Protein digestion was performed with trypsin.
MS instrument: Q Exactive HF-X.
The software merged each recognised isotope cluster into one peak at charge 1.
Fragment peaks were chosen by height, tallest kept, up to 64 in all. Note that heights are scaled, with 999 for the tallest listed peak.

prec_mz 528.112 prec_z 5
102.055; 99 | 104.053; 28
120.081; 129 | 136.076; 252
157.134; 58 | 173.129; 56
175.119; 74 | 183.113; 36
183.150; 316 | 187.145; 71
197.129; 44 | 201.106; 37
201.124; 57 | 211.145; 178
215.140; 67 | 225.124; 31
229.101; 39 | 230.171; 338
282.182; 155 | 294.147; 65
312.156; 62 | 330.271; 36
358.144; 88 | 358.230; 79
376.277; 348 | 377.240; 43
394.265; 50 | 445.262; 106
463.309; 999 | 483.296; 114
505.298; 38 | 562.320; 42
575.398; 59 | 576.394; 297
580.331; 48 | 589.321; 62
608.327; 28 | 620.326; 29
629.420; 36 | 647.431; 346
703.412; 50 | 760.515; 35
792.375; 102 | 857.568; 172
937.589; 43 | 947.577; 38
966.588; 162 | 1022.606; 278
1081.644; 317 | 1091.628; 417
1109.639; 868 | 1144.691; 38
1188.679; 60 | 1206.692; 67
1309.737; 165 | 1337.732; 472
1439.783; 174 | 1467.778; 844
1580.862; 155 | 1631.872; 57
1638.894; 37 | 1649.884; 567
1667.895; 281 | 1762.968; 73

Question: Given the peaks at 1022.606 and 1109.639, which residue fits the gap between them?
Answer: The distance between the peaks is 87.033, which fits the residue mass of serine (S), 87.032.

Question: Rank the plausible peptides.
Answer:
1) [TMT6plex]-QSYK[TMT6plex]GSPMEISLPIALSK[TMT6plex]: firm

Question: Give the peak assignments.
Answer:
mz,ion
463.31,y2
1109.64,b6
1337.73,b8
1091.63,b6-H2O
376.28,y1
647.43,y4
230.17,intact tag
1081.64,a6
183.15,internal LP-CO
576.39,y3
1022.61,b5
136.08,Imm-Y
211.15,internal LP
857.57,y6
1309.74,a8
282.18,internal PIA
483.30,b4++
445.26,b2
102.06,Imm-E
358.14,internal PME
358.23,b1
1206.69,b7
1188.68,b7-H2O
201.12,internal IS
173.13,internal IS-CO
580.33,a3
229.10,internal PM
947.58,b4-H2O
201.11,internal PM-CO
183.11,internal IS-H2O
629.42,y4-H2O
760.52,y5
104.05,Imm-M
608.33,b3

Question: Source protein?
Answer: Leukotriene A-4 hydrolase (LTA4H, P09960), residues 80 to 97.

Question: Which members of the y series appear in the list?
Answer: y1, y2, y3, y4, y5 and y6.

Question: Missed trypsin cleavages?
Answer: 1 (after K4).